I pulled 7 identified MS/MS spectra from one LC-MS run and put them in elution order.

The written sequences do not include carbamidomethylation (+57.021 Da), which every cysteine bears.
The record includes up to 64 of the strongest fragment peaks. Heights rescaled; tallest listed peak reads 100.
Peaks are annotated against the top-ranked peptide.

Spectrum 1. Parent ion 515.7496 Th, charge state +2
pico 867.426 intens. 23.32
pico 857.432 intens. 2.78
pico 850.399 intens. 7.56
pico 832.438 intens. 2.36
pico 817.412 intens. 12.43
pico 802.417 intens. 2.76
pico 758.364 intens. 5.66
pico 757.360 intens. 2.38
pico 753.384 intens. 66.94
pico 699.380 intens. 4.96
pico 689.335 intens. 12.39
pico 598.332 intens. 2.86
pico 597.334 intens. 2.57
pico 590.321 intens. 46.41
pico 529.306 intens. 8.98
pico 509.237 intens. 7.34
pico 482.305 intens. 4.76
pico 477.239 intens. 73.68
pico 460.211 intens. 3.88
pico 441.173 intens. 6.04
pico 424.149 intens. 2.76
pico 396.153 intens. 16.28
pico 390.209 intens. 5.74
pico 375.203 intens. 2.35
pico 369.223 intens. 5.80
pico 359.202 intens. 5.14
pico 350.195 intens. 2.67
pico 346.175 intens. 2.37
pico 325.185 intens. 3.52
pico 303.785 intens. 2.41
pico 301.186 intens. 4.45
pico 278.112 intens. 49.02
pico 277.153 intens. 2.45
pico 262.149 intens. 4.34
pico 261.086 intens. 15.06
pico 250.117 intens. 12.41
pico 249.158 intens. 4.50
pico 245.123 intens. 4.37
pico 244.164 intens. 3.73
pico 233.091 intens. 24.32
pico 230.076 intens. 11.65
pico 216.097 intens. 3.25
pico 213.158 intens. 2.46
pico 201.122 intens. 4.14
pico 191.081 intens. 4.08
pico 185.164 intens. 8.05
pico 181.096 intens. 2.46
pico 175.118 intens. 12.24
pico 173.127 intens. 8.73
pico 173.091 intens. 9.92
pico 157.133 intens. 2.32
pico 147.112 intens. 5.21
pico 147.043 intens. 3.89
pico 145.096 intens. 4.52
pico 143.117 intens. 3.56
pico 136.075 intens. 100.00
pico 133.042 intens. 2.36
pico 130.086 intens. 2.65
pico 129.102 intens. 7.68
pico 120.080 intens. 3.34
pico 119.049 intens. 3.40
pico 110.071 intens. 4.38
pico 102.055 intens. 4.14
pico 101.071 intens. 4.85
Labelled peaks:
y1 175.118
y2 262.149
y3 390.209
y4 477.239
y5 590.321
y6 753.384
y7 867.426
b2 278.112
b3 441.173
y2-NH3 245.123
y4-NH3 460.211
y7-NH3 850.399
b2-NH3 261.086
b3-NH3 424.149
a2 250.117
LS-CO internal 173.127
LS internal 201.122
SQ internal 216.097
YL-CO internal 249.158
YL internal 277.153
Imm-Q 101.071
Imm-Y 136.075
Candidates, best first:
1. YNYLSQSR [confident]
Formula: C45H67N13O15

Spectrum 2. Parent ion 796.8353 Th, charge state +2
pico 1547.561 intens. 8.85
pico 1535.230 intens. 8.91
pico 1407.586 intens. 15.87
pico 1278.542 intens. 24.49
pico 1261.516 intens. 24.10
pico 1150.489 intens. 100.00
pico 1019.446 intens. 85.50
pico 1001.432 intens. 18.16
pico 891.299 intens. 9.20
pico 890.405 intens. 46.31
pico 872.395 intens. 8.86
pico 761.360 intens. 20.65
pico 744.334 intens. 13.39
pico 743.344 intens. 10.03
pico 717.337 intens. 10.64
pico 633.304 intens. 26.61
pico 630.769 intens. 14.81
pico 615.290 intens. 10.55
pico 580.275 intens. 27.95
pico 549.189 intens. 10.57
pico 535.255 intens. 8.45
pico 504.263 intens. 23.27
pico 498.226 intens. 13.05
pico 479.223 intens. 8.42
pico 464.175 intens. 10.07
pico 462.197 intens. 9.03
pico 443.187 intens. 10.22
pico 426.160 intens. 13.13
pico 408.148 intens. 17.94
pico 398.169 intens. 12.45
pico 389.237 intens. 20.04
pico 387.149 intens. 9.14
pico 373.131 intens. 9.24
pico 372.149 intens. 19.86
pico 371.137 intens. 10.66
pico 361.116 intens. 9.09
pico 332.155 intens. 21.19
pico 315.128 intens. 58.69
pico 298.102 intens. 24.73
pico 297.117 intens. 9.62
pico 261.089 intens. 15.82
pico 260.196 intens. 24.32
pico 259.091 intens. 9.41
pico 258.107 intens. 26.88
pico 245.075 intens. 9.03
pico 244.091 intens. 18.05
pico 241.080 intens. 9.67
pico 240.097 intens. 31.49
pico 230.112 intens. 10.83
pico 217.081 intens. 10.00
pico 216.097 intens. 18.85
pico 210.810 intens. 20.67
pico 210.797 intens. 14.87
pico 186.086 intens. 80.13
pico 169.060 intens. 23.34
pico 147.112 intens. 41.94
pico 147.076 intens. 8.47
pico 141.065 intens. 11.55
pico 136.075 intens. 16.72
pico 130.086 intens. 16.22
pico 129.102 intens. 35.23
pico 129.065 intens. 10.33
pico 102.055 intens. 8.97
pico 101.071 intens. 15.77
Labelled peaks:
y1 147.112
y2 260.196
y3 389.237
y4 504.263
y5 633.304
y6 761.360
y7 890.405
y8 1019.446
y9 1150.489
y10 1278.542
y11 1407.586
b2 186.086
b3 315.128
b4 443.187
y1-H2O 129.102
y1-NH3 130.086
y5-H2O 615.290
y6-NH3 744.334
y7-H2O 872.395
y8-H2O 1001.432
y10-NH3 1261.516
y10-H2O 2+ 630.769
b2-NH3 169.060
b3-H2O 297.117
b3-NH3 298.102
b4-NH3 426.160
NE-CO internal 216.097
ED-CO internal 217.081
EQ-CO internal 230.112
EQ-H2O internal 240.097
EE-H2O internal 241.080
NE internal 244.091
ED internal 245.075
EQ internal 258.107
EE internal 259.091
ME internal 261.089
NEQ internal 372.149
QED internal 373.131
EEQ internal 387.149
Imm-Q 101.071
Imm-E 102.055
Candidates, best first:
1. ANEQMEEQEDEIK [confident]
Formula: C63H101N17O29S

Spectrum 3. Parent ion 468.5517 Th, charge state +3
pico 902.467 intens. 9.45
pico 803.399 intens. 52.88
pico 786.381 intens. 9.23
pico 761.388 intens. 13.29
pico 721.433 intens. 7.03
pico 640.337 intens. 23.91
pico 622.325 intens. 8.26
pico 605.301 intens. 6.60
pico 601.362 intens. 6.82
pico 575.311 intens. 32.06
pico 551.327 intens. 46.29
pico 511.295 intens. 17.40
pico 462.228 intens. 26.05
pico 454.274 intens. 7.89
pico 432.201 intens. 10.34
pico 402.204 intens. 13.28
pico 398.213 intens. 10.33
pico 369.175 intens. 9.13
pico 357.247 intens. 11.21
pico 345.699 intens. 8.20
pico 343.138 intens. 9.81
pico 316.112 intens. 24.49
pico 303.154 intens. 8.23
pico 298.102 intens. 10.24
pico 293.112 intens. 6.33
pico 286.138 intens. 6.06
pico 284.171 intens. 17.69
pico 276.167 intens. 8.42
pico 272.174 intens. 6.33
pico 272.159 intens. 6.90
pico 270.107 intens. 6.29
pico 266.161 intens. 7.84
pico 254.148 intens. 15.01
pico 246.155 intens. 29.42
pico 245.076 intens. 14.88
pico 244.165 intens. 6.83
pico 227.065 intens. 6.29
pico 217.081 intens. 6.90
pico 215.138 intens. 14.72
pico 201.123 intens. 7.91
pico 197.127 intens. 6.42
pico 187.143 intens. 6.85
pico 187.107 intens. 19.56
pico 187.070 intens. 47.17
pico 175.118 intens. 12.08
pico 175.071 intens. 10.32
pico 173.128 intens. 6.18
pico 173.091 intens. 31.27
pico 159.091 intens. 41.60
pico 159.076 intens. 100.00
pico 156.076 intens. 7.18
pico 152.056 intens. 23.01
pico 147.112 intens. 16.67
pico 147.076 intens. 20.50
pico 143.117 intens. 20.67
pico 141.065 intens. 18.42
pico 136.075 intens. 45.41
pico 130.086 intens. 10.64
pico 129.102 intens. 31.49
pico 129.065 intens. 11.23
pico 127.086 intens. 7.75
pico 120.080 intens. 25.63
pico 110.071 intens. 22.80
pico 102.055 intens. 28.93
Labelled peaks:
y1 147.112
y2 284.171
y3 398.213
y4 511.295
y5 640.337
y6 803.399
y6 2+ 402.204
y7 902.467
b2 187.070
b3 316.112
y1-H2O 129.102
y1-NH3 130.086
y2-H2O 266.161
y5-H2O 622.325
y6-NH3 786.381
b3-H2O 298.102
a2 159.076
DAV internal 286.138
Imm-E 102.055
Imm-H 110.071
Imm-Y 136.075
Candidates, best first:
1. DAEDAVYELNHK [confident]
Formula: C60H90N16O23

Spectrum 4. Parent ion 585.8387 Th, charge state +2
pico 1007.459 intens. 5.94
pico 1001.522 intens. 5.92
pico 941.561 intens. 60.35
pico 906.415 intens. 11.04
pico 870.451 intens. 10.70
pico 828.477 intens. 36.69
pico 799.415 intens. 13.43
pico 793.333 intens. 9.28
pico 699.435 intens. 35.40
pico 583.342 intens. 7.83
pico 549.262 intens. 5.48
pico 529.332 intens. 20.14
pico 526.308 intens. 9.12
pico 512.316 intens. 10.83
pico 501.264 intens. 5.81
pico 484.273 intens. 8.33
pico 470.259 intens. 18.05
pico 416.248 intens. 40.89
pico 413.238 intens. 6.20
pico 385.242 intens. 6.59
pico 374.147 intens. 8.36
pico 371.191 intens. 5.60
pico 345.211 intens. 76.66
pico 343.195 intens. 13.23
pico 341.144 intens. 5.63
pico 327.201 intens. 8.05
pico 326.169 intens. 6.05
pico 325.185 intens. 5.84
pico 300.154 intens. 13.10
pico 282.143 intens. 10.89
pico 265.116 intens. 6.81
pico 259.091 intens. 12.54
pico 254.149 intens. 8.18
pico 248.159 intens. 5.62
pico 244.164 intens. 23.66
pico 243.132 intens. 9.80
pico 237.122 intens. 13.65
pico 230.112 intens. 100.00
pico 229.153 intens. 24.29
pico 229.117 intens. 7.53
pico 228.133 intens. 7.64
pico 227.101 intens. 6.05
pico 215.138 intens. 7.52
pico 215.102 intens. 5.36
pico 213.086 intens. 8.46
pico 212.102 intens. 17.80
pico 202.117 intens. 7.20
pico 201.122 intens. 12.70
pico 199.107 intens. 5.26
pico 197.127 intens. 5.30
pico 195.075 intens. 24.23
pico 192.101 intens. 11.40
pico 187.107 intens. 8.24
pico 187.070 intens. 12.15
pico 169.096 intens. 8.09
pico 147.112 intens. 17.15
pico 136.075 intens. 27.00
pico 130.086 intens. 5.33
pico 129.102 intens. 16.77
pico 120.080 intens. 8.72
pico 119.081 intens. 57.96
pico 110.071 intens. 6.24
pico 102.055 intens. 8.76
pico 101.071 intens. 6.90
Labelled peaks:
y1 147.112
y2 248.159
y3 345.211
y4 416.248
y5 529.332
y7 699.435
y8 828.477
y9 941.561
b2 230.112
b3 343.195
y1-H2O 129.102
y1-NH3 130.086
y3-H2O 327.201
y10-H2O 2+ 526.308
b2-H2O 212.102
b2-NH3 213.086
b3-H2O 325.185
b3-NH3 326.169
a2 202.117
AP internal 169.096
EG internal 187.070
PT internal 199.107
LE-CO internal 215.138
LE internal 243.132
LEG-H2O internal 282.143
LEG internal 300.154
QLE internal 371.191
LEGI internal 413.238
Imm-Q 101.071
Imm-E 102.055
Candidates, best first:
1. TQLEGIIAPTK [confident]
Formula: C52H91N13O17

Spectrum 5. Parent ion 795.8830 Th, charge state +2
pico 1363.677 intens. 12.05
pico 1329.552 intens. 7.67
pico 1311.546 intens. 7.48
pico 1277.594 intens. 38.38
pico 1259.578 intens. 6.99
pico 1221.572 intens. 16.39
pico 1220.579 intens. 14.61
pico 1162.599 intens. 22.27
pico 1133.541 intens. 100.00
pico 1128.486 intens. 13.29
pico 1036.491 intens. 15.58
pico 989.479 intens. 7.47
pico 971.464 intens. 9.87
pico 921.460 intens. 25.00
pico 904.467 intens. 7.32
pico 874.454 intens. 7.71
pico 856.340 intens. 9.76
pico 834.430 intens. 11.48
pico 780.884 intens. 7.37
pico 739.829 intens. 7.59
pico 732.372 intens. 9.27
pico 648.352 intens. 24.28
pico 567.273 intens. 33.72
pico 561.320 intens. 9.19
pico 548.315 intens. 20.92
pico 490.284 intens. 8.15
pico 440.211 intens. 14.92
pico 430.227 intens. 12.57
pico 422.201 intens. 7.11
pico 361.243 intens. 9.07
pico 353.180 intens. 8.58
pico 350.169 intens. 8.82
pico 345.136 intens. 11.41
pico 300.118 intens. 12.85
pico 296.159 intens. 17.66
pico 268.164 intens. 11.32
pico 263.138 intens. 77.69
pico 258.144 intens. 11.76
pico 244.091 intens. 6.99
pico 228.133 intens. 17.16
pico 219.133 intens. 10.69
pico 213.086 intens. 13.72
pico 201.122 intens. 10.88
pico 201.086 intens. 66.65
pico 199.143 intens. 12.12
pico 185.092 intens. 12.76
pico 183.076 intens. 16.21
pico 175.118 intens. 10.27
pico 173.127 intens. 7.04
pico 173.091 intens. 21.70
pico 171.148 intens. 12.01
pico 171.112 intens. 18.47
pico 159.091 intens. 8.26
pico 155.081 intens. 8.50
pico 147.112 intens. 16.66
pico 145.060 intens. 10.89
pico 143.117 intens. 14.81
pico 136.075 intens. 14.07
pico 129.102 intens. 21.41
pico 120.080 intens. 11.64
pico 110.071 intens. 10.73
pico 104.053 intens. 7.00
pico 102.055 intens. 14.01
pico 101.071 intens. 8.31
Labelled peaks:
y1 147.112
y3 361.243
y4 490.284
y5 561.320
y6 648.352
y7 834.430
y8 921.460
y9 1036.491
y10 1133.541
y10 2+ 567.273
y11 1220.579
y12 1277.594
b2 201.086
y1-H2O 129.102
y12-H2O 1259.578
b2-H2O 183.076
b3-H2O 296.159
b4-H2O 353.180
b5-H2O 440.211
a1 102.055
a2 173.091
LG-CO internal 143.117
GS internal 145.060
LG internal 171.112
SP internal 185.092
PD internal 213.086
LGS internal 258.144
SPD internal 300.118
Imm-W 159.091
y11 13C 1221.572
Candidates, best first:
1. EALGSPDSWSAETIK [confident]
Formula: C69H107N17O26

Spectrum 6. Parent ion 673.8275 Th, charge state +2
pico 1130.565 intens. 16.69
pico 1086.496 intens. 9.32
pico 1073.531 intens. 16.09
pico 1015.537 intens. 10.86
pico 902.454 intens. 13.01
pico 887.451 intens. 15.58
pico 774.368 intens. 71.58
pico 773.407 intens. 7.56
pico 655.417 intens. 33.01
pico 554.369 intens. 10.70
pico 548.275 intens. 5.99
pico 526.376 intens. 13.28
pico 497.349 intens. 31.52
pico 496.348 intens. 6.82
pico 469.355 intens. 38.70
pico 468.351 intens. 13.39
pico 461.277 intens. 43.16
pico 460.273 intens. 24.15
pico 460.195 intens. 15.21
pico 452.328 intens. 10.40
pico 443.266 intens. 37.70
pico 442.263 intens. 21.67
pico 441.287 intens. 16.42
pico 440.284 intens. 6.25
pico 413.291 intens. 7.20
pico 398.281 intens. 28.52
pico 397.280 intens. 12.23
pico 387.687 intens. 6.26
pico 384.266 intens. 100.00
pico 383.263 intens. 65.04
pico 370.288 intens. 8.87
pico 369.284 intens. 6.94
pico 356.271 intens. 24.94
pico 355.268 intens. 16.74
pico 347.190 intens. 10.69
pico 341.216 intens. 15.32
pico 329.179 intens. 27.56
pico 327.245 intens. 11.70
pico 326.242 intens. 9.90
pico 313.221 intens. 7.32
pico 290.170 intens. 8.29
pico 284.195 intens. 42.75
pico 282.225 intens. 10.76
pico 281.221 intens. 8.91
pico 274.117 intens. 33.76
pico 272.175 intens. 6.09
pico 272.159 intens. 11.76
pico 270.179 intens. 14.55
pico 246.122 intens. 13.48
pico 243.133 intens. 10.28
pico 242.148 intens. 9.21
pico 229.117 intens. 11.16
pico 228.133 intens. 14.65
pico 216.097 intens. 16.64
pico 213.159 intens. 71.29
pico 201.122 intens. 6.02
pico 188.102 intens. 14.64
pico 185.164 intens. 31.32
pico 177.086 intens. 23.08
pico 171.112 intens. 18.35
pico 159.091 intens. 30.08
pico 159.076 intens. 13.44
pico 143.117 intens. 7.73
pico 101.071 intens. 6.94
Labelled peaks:
y5 548.275
y7 774.368
y7 2+ 387.687
y8 887.451
y9 1073.531
b2 274.117
b3 460.195
a2 246.122
Imm-Q 101.071
Imm-W 159.091
Candidates, best first:
1. SWWLPETGSQR [fairly confident]
Formula: C61H87N17O18

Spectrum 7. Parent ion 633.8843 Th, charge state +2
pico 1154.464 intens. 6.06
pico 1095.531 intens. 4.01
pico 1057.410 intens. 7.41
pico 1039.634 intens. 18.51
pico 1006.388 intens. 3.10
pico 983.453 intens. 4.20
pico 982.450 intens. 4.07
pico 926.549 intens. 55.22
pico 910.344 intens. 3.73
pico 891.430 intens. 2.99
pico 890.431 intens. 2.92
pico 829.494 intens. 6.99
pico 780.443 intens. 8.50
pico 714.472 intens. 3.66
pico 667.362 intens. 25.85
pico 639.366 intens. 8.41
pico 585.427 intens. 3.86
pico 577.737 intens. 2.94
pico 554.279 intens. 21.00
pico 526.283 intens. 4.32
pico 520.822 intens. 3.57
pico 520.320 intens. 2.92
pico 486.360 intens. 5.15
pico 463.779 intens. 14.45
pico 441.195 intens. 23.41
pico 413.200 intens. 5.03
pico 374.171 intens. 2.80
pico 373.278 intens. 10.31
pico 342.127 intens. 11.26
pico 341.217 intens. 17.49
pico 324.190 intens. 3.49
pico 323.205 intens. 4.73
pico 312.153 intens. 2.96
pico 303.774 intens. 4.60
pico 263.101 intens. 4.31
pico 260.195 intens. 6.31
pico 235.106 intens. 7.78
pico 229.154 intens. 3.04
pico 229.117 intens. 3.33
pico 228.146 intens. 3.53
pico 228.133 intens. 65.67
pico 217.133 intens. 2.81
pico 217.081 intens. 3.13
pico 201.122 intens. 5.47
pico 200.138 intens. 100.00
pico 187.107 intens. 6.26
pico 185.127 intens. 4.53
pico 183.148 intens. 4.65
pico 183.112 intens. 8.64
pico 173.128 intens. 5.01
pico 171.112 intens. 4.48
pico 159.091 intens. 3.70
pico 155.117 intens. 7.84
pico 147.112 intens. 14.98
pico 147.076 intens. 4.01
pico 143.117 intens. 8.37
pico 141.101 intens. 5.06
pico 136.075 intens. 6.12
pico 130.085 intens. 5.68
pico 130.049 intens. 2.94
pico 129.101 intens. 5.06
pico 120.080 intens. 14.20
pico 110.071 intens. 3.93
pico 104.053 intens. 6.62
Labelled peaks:
y1 147.112
y2 260.195
y3 373.278
y4 486.360
y5 585.427
y6 714.472
y7 829.494
y8 926.549
y8 2+ 463.779
y9 1039.634
y9 2+ 520.320
b2 228.133
b3 341.217
y1-H2O 129.101
y1-NH3 130.085
b3-H2O 323.205
b3-NH3 324.190
a2 200.138
EV-CO internal 201.122
EV internal 229.117
PDE internal 342.127
PDEV internal 441.195
PDEVI internal 554.279
PDEVIL internal 667.362
y9 2+ 13C 520.822
Candidates, best first:
1. NILPDEVILLK [confident]
Formula: C59H103N13O17

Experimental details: Sampled organism(s): Actinia fragacea. Sample details: extract: SDT buffer protein extract, trypsin digest. Digestion protease: trypsin. For these measurements the instrument was Q Exactive HF and fragmentation was done by HCD.